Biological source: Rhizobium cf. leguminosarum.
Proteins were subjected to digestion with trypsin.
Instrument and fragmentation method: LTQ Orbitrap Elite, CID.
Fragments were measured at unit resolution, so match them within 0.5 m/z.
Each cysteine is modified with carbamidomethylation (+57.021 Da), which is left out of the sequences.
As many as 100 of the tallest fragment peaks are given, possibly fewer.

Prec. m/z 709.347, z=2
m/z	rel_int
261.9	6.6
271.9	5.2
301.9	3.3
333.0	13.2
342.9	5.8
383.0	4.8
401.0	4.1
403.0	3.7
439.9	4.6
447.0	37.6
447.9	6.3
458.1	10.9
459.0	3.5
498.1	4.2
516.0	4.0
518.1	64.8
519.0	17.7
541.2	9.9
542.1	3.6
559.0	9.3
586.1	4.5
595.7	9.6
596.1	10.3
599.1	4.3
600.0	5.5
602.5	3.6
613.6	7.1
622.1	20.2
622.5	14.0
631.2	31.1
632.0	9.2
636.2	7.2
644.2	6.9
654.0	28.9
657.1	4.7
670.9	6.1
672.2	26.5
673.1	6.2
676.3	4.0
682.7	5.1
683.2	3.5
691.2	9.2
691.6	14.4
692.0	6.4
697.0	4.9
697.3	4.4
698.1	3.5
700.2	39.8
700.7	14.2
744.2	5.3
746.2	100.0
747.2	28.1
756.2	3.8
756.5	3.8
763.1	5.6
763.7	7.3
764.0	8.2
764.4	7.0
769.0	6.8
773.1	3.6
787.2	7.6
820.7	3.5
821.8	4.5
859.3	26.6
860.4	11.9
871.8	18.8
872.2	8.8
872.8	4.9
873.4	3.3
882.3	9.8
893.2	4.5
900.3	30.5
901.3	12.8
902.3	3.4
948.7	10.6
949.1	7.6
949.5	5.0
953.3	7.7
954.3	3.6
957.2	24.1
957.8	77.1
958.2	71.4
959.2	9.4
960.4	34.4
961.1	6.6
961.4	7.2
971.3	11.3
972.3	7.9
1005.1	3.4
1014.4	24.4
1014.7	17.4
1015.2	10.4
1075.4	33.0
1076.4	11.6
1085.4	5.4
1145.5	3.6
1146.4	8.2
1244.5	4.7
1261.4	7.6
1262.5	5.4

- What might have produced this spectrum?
  GVGEDTIDIANASR, 99%

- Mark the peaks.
  261.9 [y2], 333.0 [y3], 447.0 [y4], 518.1 [y5], 631.2 [y6], 746.2 [y7], 859.3 [y8], 960.4 [y9], 1075.4 [y10], 1261.4 [y12], 342.9 [b4], 458.1 [b5], 559.0 [b6], 672.2 [b7], 787.2 [b8], 900.3 [b9], 971.3 [b10], 1085.4 [b11], 1244.5 [y12-NH3], 541.2 [b6-H2O], 882.3 [b9-H2O], 953.3 [b10-H2O], 644.2 [a7], 700.2 [p-H2O^2], 447.9 [y4 M+1], 459.0 [b5 M+1], 519.0 [y5 M+1], 673.1 [b7 M+1], 747.2 [y7 M+1], 860.4 [y8 M+1], 901.3 [b9 M+1], 954.3 [b10-H2O M+1], 972.3 [b10 M+1], 1076.4 [y10 M+1], 1262.5 [y12 M+1]